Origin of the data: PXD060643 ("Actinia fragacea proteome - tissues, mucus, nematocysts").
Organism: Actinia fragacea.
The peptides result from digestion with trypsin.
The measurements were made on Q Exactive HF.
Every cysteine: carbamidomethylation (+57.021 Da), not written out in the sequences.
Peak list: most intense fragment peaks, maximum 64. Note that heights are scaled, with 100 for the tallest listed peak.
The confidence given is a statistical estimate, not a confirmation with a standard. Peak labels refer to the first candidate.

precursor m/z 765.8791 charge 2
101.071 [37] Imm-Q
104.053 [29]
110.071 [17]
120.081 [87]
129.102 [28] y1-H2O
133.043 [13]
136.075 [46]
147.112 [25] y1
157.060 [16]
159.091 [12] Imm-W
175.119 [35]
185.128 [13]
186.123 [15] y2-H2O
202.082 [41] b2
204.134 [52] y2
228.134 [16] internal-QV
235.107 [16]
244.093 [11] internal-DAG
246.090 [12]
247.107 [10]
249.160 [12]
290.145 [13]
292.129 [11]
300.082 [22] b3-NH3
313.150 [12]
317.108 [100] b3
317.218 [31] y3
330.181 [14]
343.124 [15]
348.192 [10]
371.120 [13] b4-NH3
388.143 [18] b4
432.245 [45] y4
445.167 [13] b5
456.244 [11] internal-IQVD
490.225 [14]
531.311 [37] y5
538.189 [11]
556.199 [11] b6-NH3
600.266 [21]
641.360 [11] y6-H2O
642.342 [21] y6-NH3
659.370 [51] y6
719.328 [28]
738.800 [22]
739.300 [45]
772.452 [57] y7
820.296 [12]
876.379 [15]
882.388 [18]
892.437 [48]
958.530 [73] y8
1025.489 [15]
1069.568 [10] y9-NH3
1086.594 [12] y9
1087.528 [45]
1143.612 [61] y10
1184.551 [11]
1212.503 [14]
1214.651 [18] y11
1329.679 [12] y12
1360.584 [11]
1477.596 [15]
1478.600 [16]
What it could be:
#1 SNDAGQWIQVDLGK	99%
Modifications: none; Formula: C66H103N19O23; Intensity explained: 54%; Backbone bonds with an ion: 12 of 13; From protein: Uncharacterized protein LOC116298543 (LOC116298543, A0A6P8ICS9)